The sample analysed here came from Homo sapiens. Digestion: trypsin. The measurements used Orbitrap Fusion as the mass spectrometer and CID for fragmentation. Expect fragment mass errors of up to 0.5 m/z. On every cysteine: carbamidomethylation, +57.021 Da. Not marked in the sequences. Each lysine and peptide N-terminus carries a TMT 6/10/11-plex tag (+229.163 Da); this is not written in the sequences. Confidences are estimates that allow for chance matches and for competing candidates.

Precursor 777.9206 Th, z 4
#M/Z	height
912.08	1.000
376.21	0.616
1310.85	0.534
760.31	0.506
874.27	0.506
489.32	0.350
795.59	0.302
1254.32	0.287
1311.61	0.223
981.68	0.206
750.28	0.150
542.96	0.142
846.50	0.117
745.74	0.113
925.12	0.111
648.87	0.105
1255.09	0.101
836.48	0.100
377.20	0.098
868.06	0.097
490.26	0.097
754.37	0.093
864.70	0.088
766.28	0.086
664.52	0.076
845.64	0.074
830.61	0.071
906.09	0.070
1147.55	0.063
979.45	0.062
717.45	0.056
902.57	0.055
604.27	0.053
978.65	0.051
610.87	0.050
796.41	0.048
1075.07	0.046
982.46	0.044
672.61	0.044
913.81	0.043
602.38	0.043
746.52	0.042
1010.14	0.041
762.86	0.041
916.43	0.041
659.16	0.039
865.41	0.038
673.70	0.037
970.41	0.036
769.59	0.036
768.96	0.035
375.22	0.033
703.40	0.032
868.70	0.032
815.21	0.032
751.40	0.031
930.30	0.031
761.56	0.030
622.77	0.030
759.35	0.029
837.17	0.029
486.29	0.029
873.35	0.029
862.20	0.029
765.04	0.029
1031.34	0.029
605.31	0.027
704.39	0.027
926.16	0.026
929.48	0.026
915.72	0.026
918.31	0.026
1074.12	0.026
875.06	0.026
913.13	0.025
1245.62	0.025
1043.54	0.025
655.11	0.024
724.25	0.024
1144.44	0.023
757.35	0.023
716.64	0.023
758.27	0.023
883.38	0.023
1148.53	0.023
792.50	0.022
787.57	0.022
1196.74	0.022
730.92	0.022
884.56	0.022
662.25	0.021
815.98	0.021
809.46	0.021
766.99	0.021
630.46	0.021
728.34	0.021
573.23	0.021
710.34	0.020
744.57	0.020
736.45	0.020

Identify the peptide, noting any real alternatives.
RAEISNAIDQYVTGTIGEDEDLIK - 99%

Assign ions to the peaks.
376.21 (y1); 377.20 (y1 13C); 489.32 (y2); 490.26 (y2 13C); 542.96 (b8++); 602.38 (y3); 717.45 (y4); 745.74 (b11++); 760.31 (y12++); 795.59 (b12++); 846.50 (y5); 874.27 (b14++); 925.12 (b15++); 981.68 (b16++); 1147.55 (y8); 1148.53 (y8 13C); 1254.32 (b21++); 1310.85 (b22++)